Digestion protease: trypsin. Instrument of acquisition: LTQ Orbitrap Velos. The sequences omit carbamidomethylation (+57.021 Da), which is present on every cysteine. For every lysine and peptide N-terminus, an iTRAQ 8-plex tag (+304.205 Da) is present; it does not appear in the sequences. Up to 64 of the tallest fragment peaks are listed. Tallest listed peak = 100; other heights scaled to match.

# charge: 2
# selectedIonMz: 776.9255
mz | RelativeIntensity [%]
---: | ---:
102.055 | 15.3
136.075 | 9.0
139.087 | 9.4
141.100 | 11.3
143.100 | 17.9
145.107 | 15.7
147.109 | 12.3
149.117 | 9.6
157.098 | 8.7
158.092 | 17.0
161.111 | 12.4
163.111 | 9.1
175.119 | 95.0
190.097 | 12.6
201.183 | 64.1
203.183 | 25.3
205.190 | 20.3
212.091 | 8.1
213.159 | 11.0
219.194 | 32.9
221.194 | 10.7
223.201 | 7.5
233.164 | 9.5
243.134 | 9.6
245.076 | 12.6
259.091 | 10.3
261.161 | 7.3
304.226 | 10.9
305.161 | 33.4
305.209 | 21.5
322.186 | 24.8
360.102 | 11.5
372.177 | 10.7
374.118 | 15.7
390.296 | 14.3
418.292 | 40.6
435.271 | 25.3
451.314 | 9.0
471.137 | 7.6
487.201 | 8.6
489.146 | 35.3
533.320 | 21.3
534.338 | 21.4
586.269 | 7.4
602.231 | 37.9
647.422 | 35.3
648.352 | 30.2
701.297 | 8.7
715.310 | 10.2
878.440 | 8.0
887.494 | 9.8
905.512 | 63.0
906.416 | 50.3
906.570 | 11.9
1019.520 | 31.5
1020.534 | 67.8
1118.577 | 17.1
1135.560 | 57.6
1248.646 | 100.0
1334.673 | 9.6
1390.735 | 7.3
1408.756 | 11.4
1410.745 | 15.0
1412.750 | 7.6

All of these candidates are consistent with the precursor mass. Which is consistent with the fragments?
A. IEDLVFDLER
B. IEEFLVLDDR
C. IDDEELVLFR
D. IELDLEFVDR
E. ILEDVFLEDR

C.

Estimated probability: 99%
Peak identities: 175.119 y1; 322.186 y2; 435.271 y3; 534.338 y4; 647.422 y5; 905.512 y7; 1020.534 y8; 1135.560 y9; 418.292 b1; 533.320 b2; 648.352 b3; 1019.520 b6; 1118.577 b7; 158.092 y1-17; 305.161 y2-17; 887.494 y7-18; 390.296 a1; 213.159 int(LV); 233.164 int(LF-28); 243.134 int(EL); 245.076 int(DE); 259.091 int(EE); 261.161 int(LF); 360.102 int(DDE); 372.177 int(EEL); 374.118 int(DEE); 487.201 int(DEEL); 489.146 int(DDEE); 102.055 Imm-E